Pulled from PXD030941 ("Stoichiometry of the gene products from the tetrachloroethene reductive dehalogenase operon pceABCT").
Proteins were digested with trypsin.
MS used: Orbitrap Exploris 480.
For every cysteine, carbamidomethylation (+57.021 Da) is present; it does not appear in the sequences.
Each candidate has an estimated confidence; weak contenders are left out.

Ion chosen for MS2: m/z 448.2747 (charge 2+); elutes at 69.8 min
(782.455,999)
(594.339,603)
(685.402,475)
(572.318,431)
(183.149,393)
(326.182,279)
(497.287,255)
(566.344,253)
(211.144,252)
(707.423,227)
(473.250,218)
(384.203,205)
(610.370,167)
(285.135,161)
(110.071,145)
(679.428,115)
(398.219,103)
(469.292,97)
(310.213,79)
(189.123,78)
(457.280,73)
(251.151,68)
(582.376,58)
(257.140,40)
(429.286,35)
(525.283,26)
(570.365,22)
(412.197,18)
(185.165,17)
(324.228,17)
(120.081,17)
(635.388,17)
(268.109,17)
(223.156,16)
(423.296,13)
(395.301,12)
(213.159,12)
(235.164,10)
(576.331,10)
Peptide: LPLVFHLG
Confidence: 0.99
Formula: C45H70N10O9; Calculated monoisotopic mass: 894.5327 Da; Mass error: +2.4 ppm; Intensity explained: 88%; Observed mass: 894.535 Da; Order not shown by the fragments: L7-G8
Identified fragments: 782.455 -> y7 | 594.339 -> int(PLVFH) | 685.402 -> y6 | 572.318 -> y5 | 183.149 -> a2 | 326.182 -> y3 | 497.287 -> int(LVFH) | 211.144 -> b2 | 707.423 -> b6 | 473.250 -> y4 | 384.203 -> int(VFH) | 285.135 -> int(FH) | 110.071 -> imm H | 679.428 -> a6 | 398.219 -> int(FHL) | 310.213 -> int(PLV) | 189.123 -> y2 | 457.280 -> int(PLVF) | 251.151 -> int(HL) | 257.140 -> int(FH-CO) | 570.365 -> b5 | 185.165 -> int(LV-CO) | 324.228 -> b3 | 120.081 -> imm F | 223.156 -> int(HL-CO) | 423.296 -> b4 | 395.301 -> a4 | 213.159 -> int(LV)